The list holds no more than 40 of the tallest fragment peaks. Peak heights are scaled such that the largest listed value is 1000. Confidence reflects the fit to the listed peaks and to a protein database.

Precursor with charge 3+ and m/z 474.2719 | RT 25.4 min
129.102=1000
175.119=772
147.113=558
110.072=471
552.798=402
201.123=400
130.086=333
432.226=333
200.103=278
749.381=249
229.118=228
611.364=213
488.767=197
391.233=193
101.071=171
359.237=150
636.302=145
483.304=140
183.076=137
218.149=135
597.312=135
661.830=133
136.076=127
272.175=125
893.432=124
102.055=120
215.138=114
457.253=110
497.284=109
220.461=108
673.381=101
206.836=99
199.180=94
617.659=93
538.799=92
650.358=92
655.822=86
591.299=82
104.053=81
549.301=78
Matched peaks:
- immonium Q, 101.07
- immonium H, 110.07
- y1-H2O, 129.10
- y1-NH3, 130.09
- y1, 147.11
- y2-NH3, 201.12
- y2, 218.15
- b7 2+, 432.23
- b4, 483.30
- b8 2+, 488.77
- b9 2+, 552.80
- b5, 611.36
- y6, 673.38
Interpretation: NRLVQHDLQVAK
Est. probability: 0.99
Next best: none
Modified residues: none | Molecular formula: C61H105N21O18 | Precursor error: -0.5 ppm | Explained intensity: 52% | Bonds covered: 8 of 11 | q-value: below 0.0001 | From protein: Coiled-coil domain-containing protein 50 (CCDC50, Q8IVM0) | Protein's organism: Homo sapiens | Measured neutral mass: 1419.794 Da | Order not fixed by the main ion series: N1-V4

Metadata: The sample derives from Homo sapiens. Sample conditions: strain: HEK293; material: cell lysate; extract: GFP-Trap affinity pull-down. The digestion used trypsin. Precursors were fragmented using HCD; instrument: Q Exactive HF-X.